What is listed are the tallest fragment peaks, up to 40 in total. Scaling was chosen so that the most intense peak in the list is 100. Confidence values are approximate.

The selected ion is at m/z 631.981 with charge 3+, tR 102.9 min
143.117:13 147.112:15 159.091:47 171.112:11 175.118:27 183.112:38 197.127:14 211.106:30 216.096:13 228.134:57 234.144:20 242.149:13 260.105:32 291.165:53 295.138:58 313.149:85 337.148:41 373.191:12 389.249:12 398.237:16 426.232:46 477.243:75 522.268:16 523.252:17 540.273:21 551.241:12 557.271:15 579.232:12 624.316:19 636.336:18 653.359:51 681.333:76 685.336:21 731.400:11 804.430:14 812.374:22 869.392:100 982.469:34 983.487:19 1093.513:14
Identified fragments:
147.11  y1 +K
234.14  y2 +S
291.17  y3 +G
477.24  y4 +W
624.32  y5 +F
681.33  y6 +G
812.37  y7 +M
869.39  y8 +G
982.47  y9 +L
228.13  b2 +LN
540.27  b5 +PSQ
653.36  b6 +I
1093.51  y10-NH3
211.11  b2-NH3
522.27  b5-H2O
523.25  b5-NH3
636.34  b6-NH3
143.12  int(LG-CO)
171.11  int(LG)
216.10  int(SQ)
242.15  int(QI)
260.11  int(MQ)
295.14  int(PSQ-H2O)
313.15  int(PSQ)
373.19  int(QIM)
426.23  int(PSQI)
557.27  int(PSQIM)
159.09  Imm-W
ID: LNPSQIMQLGMGFWGSK [secure, 99%]
Modified residues: none; Chemical formula: C85H132N22O23S2; Cleavages seen: 12 of 16; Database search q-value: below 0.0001; Protein: Tetracenomycin polyketide synthesis 8-O-methyl transferase TcmO (tcmO, A0A0K2GC41); Position in protein: 6-22; Protein's organism: Nitrospira moscoviensis; Observed mass: 1892.921 Da; Order not fixed by the main ion series: L1-N2, P3-Q5, M7-Q8

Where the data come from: The biological material was derived from Nitrospira moscoviensis. Experimental condition: run type: fraction series; strain: M-1; genome: NZ_CP011801.1; material: cells; medium: NOB mineral salts medium with nitrite; setting: membrane bioreactor, steady state; extract: soluble protein fraction, high pH reversed-phase fractionated; fraction: high pH fraction 8. Digest: trypsin. The instrument was Q Exactive.